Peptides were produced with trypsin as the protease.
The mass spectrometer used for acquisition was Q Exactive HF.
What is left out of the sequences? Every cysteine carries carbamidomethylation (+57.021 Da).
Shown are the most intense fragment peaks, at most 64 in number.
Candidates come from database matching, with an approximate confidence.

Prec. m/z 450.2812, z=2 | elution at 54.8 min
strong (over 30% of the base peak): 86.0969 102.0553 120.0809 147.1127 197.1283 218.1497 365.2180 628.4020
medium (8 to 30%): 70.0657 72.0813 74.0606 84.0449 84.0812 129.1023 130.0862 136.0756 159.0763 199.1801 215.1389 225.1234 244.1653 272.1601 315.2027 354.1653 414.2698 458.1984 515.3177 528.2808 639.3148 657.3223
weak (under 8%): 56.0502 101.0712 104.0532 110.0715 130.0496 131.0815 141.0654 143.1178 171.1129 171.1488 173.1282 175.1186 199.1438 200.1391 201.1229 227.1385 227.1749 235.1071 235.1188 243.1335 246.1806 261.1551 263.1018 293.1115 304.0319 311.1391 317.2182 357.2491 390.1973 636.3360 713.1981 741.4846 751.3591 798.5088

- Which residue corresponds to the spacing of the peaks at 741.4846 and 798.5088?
  Spacing 57.0242 -> glycine (G), residue mass 57.0215.

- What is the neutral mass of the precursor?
  898.548 Da, obtained as 2 × (m/z − 1.00728).

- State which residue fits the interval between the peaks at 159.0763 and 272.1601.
  A gap of 113.0838 fits leucine or isoleucine (L/I), residue mass 113.0841.

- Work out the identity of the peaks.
  m/z 147.1127: y1
m/z 244.1653: y2
m/z 315.2027: y3
m/z 414.2698: y4
m/z 515.3177: y5
m/z 628.4020: y6
m/z 741.4846: y7
m/z 798.5088: y8
m/z 159.0763: b2
m/z 272.1601: b3
m/z 129.1023: y1-H2O
m/z 130.0862: y1-NH3
m/z 227.1385: y2-NH3
m/z 141.0654: b2-H2O
m/z 74.0606: a1
m/z 131.0815: a2
m/z 143.1178: int. GL-CO
m/z 171.1129: int. GL
m/z 173.1282: int. TV-CO
m/z 197.1283: int. LT-H2O
m/z 199.1801: int. LL-CO
m/z 201.1229: int. TV
m/z 215.1389: int. LT
m/z 227.1749: int. LL
m/z 70.0657: immonium P
m/z 72.0813: immonium V
m/z 84.0812: immonium K-NH3
m/z 86.0969: immonium L/I

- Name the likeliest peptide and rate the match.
  TGLLTVAPK
Match probability: 0.99
Other candidates: -

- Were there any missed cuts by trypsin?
  No site was missed.

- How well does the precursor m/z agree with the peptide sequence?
  The calculated m/z equals 450.2817; accordingly, the error equals -1.0 ppm.